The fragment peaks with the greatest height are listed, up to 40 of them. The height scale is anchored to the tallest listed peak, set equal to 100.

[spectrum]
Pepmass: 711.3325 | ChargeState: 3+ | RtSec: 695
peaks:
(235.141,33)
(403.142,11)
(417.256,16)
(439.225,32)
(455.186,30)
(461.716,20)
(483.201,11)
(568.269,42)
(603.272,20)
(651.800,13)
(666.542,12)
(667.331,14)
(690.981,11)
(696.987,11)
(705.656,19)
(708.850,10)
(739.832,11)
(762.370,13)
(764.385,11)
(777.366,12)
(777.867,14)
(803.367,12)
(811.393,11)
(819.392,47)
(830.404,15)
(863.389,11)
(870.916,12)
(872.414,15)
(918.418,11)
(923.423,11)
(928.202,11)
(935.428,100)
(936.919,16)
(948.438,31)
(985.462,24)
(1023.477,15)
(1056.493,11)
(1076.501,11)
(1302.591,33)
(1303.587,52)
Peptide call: YVETSHLPEQEGTDENRK
P(correct): 0.99
Not ruled out: -
Calculated mass: 2130.9818 Da | Intensity explained: 56% | Organism: Mus musculus | Order not shown by the fragments: Y1-V2, T4-L7, T13-E15, N16-K18
Peak identities: 417.256 is y3; 762.370 is y6; 819.392 is y7; 948.438 is y8; 1076.501 is y9; 603.272 is y10^2; 1302.591 is y11; 651.800 is y11^2; 870.916 is y15^2; 935.428 is y16^2; 830.404 is b7; 1056.493 is b9; 235.141 is a2; 705.656 is parent-NH3^3; 455.186 is internal ETSH; 1303.587 is y11 13C

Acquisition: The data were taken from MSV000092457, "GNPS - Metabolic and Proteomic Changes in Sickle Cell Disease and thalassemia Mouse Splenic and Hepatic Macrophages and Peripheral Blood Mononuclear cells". The sample was sourced from Mus musculus. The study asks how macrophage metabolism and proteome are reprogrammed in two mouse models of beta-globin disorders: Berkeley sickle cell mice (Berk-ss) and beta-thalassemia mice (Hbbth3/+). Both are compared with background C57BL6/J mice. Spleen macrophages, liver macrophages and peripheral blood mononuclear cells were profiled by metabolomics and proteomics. Conditions of this sample: material: spleen macrophages; health: beta-thalassemia; genotype: Hbbth3/+ (heterozygous beta1/beta2 globin deletion). The peptides result from digestion with trypsin. Instrument = timsTOF Pro 2.